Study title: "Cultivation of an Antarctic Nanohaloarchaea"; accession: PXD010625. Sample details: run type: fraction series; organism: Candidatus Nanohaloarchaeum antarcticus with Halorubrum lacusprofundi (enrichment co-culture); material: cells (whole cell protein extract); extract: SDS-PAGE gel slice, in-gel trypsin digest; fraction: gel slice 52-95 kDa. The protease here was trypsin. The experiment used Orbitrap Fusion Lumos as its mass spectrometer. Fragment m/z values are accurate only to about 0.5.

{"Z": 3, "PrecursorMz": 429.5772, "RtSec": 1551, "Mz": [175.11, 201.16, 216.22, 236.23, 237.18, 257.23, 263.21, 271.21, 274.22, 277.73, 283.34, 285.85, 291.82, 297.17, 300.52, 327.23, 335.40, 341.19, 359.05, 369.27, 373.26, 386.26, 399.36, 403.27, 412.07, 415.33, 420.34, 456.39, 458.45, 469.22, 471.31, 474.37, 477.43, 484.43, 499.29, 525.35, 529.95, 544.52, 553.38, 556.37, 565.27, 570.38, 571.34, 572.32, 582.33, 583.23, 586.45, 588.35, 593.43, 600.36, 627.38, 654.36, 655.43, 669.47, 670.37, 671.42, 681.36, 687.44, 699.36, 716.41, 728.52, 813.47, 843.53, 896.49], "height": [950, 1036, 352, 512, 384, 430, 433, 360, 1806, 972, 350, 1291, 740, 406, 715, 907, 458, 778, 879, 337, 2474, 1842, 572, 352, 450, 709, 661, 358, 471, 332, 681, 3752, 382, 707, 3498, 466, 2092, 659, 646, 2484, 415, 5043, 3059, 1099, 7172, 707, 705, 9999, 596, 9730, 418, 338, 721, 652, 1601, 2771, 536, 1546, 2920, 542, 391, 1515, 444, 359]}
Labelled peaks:
175.11 y1+ +R
274.22 y2+ +V
373.26 y3+ +V
474.37 y4+ +T
588.35 y5+ +N
687.44 y6+ +V
271.21 b2+ +NR
499.29 b4+ +DL
600.36 b5+ +T
699.36 b6+ +V
813.47 b7+ +N
257.23 y2-NH3+
456.39 y4-H2O+
285.85 y5-H2O++
669.47 y6-H2O+
670.37 y6-NH3+
582.33 b5-H2O+
681.36 b6-H2O+
896.49 b8-H2O+
583.23 b5-H2O+ M+1
Proposed peptide: NRDLTVNTVVR
Estimated confidence: 0.99
Other contenders: none close
Molecular formula: C53H95N19O18
Monoisotopic mass: 1285.7102 Da
Error: -0.4 ppm
Explained intensity: 57%
Cleavages seen: 8 of 10
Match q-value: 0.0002
Precursor neutral mass: 1285.710 Da
Order not fixed by the main ion series: N1-R2, D3-L4